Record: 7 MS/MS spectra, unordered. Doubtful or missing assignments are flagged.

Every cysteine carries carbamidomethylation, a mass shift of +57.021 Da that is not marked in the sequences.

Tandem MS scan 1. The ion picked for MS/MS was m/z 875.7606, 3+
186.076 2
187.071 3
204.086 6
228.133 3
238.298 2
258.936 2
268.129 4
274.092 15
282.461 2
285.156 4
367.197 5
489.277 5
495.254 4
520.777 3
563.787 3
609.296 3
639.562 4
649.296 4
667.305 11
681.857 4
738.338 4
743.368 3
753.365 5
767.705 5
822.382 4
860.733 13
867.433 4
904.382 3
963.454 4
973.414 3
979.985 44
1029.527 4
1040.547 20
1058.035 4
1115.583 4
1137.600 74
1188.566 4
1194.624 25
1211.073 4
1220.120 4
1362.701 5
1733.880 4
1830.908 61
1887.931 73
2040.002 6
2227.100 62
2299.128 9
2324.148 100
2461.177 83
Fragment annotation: y4 489.277; y10 1040.547; y10²⁺ 520.777; y11 1137.600; y12 1194.624; y14 1362.701; y14²⁺ 681.857; y19²⁺ 867.433; y20 1830.908; y21 1887.931; y22²⁺ 979.985; y23²⁺ 1029.527; y24²⁺ 1058.035; b2 187.071; b8 667.305; b9 738.338; y23-H2O 2040.002; b8-H2O 649.296; internal GVA 228.133; internal GPP[Oxidation] 268.129; internal QGV 285.156; internal PP[Oxidation]GV 367.197; internal PP[Oxidation]GVAG 495.254
Peptide: GEGGPP[Oxidation]GVAGPP[Oxidation]GGSGPAGPP[Oxidation]GPQGVKGER (prob. 35%)
Neutral mass: 2624.260 Da

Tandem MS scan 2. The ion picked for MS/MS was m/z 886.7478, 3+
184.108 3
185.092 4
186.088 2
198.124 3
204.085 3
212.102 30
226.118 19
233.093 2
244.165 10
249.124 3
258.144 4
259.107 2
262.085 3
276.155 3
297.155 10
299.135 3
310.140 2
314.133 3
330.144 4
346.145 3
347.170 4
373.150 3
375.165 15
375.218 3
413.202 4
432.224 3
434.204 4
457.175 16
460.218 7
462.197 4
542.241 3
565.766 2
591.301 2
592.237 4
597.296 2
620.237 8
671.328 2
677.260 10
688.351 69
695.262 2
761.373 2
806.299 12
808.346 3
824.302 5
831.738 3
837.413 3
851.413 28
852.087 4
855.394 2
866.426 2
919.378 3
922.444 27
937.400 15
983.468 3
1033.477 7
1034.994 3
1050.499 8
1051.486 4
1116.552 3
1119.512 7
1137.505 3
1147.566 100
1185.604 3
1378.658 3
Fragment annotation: y2 276.155; y3 375.218; y5 591.301; y6 688.351; y7 851.413; y8 922.444; y10 1147.566; y13²⁺ 761.373; b6 695.262; b7 824.302; b8 937.400; b9 1050.499; b10 1137.505; y2-H2O 258.144; y6-NH3 671.328; y9-NH3 1033.477; y10-NH3²⁺ 565.766; b3-H2O 310.140; b4-H2O 457.175; b5-H2O 620.237; b6-H2O 677.260; b7-H2O 806.299; b8-H2O 919.378; b10-H2O 1119.512; internal PN-CO 184.108; internal SP 185.092; internal PQ-CO 198.124; internal PN 212.102; internal PQ 226.118; internal PQA 297.155; internal SPN 299.135; internal PSE 314.133; internal PTM[Oxidation] 346.145; internal PNY 375.165; internal PSEV 413.202; internal YPQA 460.218; internal SPNY 462.197; internal PSEVE 542.241
Peptide: EPTM[Oxidation]YGEILSPNYPQAYPSEVEK (prob. 95%)
Intensity explained: 85%
Backbone bonds with an ion: 12 of 22
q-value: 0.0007
Neutral mass: 2657.222 Da

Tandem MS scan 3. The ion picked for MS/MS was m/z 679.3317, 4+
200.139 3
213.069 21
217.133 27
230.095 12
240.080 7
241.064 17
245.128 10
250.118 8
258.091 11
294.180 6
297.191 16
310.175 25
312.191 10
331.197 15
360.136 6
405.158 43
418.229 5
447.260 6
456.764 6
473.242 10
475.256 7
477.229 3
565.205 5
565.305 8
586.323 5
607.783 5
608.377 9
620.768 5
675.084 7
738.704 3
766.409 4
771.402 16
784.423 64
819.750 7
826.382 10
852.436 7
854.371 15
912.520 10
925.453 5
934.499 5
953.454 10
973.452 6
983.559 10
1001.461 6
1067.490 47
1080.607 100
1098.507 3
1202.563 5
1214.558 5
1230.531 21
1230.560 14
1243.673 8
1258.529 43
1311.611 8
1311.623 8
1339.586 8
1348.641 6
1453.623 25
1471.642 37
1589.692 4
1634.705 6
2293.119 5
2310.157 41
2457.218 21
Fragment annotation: y2 310.175; y3 473.242; y4 586.323; y6 784.423; y7 912.520; y7²⁺ 456.764; y8 983.559; y9 1080.607; y10 1243.673; y20 2310.157; y21 2457.218; y21³⁺ 819.750; b2 258.091; b3 405.158; b11 1258.529; b13 1471.642; b14 1634.705; y6-H2O 766.409; y20-NH3 2293.119; b2-H2O 240.080; b11-H2O²⁺ 620.768; b12-H2O 1339.586; b13-H2O 1453.623; a2 230.095; a11 1230.531; internal AK 200.139; internal PF-CO 217.133; internal PF 245.128; internal PTL-H2O 294.180; internal PAK 297.191; internal PTL 312.191; internal PTLY 475.256; internal PAKPTL 608.377
Peptide: CPFPSRPDN[Ammonia-loss]GFVNYPAKPTLYYK (prob. 55%); CPFPSRPDNGFVN[Ammonia-loss]YPAKPTLYYK (prob. 10%)
Neutral mass: 2713.298 Da

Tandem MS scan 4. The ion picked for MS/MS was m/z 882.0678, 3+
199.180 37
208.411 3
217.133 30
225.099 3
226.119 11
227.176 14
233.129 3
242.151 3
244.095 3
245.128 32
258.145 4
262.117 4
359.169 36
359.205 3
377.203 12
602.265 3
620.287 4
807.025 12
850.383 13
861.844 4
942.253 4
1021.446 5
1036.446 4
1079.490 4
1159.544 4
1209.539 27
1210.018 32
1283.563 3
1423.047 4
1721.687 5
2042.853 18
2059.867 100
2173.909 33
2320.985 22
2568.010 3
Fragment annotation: y3 377.203; y5 620.287; y7 850.383; y14 1721.687; y17 2059.867; y18 2173.909; y19 2320.985; y20²⁺ 1209.539; b2 227.176; y2-H2O 258.145; y17-NH3 2042.853; y17-H2O²⁺ 1021.446; a2 199.180; internal PF-CO 217.133; internal PQ 226.119; internal QL 242.151; internal QD 244.095; internal PF 245.128; internal FN 262.117; internal PFN 359.169
Peptide: LLPFNPQLFQNNCGETEQDTEK with a sodium ion in place of a proton (+21.982 Da); the site is not settled (prob. 40%)
Neutral mass: 2643.182 Da

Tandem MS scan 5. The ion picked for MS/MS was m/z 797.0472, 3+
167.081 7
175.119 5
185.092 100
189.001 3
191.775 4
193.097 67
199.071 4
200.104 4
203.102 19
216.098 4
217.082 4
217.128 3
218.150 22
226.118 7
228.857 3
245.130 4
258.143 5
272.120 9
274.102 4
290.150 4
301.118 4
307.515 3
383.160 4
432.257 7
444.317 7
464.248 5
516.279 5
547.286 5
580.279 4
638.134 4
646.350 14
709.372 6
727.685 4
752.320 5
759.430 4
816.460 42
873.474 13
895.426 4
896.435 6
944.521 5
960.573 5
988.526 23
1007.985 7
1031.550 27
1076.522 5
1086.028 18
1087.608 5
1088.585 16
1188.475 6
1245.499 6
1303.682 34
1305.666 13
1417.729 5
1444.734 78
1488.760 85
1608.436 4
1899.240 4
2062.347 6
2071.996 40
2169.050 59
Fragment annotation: no ion series assigned
Peptide: no reliable match
Neutral mass: 2388.120 Da

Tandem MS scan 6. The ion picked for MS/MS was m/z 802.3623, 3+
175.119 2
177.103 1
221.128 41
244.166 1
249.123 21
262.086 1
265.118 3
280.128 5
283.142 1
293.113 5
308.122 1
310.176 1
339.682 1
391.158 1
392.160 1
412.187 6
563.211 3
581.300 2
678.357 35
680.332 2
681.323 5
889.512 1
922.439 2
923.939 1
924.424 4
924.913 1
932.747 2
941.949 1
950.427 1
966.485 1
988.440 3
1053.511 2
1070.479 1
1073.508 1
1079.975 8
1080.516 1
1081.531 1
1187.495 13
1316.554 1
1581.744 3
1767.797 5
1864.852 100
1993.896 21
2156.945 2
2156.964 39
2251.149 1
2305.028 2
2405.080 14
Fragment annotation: y1 175.119; y5 581.300; y6 678.357; y6²⁺ 339.682; y8 966.485; y9 1053.511; y13 1581.744; y15 1767.797; y16 1864.852; y17 1993.896; y18 2156.964; b2 249.123; b3 412.187; y16-NH3²⁺ 924.424; y17-H2O²⁺ 988.440; y18-NH3²⁺ 1070.479; a2 221.128; prec 2405.080; internal E[Cation:Na]I 265.118; internal YE 293.113
Peptide: TFYEPGEEITYSCKPGYVSR, carrying a sodium ion in place of a proton (+21.982 Da) at an undetermined site (prob. 90%)
Neutral mass: 2404.065 Da

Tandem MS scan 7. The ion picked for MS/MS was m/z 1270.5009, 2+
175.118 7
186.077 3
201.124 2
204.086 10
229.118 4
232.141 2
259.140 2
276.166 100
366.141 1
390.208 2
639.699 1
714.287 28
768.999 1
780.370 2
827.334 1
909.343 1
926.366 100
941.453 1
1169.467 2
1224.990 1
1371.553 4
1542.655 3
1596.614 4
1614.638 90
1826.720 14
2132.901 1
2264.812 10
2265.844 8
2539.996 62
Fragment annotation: y1 175.118; y2 276.166; y5 714.287; y7 926.366; b2 229.118; b7 780.370; b12 1371.553; b15 1614.638; b17 1826.720; y2-NH3 259.140; y7-NH3 909.343; b15-H2O 1596.614; a2 201.124; prec 2539.996
Peptide: EVVSLTEACCAEGADPDCYDTR, carrying a sodium ion in place of a proton (+21.982 Da) at an undetermined site (prob. 40%)
Neutral mass: 2538.987 Da

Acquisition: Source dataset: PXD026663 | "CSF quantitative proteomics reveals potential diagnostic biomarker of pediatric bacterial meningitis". The sample was taken from Homo sapiens. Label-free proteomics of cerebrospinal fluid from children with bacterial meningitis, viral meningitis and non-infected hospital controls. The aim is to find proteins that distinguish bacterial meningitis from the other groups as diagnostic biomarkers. CSF 50 ul, RapigestSF denaturation, DTT reduction, IAM alkylation, overnight trypsin digestion, desalting; nanoLC (EASY-nLC 1000) Q Exactive Plus, 120 min gradient, DDA HCD. The proteins were cleaved with trypsin. The software merged each recognised isotope cluster into one peak at charge 1.